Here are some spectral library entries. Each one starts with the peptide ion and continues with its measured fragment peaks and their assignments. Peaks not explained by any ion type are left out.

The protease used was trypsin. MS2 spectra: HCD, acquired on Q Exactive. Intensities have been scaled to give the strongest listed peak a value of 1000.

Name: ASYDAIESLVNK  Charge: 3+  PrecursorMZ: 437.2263
102.055 / 681 [Imm-E]
129.102 / 414 [y(1)-H2O]
130.086 / 137 [y(1)-NH3]
131.081 / 294 [y(2)++]
136.076 / 834 [Imm-Y]
147.113 / 277 [y(1)]
157.133 / 133 [int(AI-CO)]
159.076 / 379 [b(2)]
173.128 / 255 [int(SL-CO)]
185.128 / 80 [int(AI)]
187.071 / 89 [int(DA)]
201.123 / 223 [int(SL)]
214.119 / 114 [int(VN)]
223.108 / 422 [int(SY-CO)]
237.157 / 71 [y(4)++]
244.128 / 193 [y(2)-NH3]
251.102 / 291 [int(SY)]
261.156 / 1000 [y(2)]
279.097 / 441 [int(YD)]
304.129 / 177 [b(3)-H2O]
312.155 / 186 [int(IES-H2O)]
330.164 / 80 [int(IES)]
348.117 / 83 [int(SYD-H2O)]
350.134 / 240 [int(YDA)]
360.224 / 652 [y(3)]
366.129 / 480 [int(SYD)]
419.154 / 272 [b(4)-H2O]
473.308 / 213 [y(4)]
480.208 / 156 [a(5)]
490.191 / 260 [b(5)-H2O]
508.203 / 375 [b(5)]
560.339 / 817 [y(5)]
603.277 / 71 [b(6)-H2O]
621.285 / 76 [b(6)]
671.371 / 351 [y(6)-H2O]
689.382 / 668 [y(6)]
Estimated confidence: 0.99

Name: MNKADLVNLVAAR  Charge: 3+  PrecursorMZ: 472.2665
104.053 / 251 [Imm-M]
175.119 / 434 [y(1)]
246.157 / 107 [y(2)]
317.191 / 910 [y(3)]
416.261 / 1000 [y(4)]
428.252 / 79 [int(KADL)]
435.214 / 72 [b(8)-NH3++]
443.725 / 81 [b(8)++]
529.345 / 394 [y(5)]
560.250 / 125 [b(5)]
626.360 / 117 [y(6)-NH3]
643.388 / 924 [y(6)]
656.313 / 61 [b(6)-NH3]
673.333 / 400 [b(6)]
772.403 / 121 [b(7)]
886.444 / 143 [b(8)]
Estimated confidence: 0.99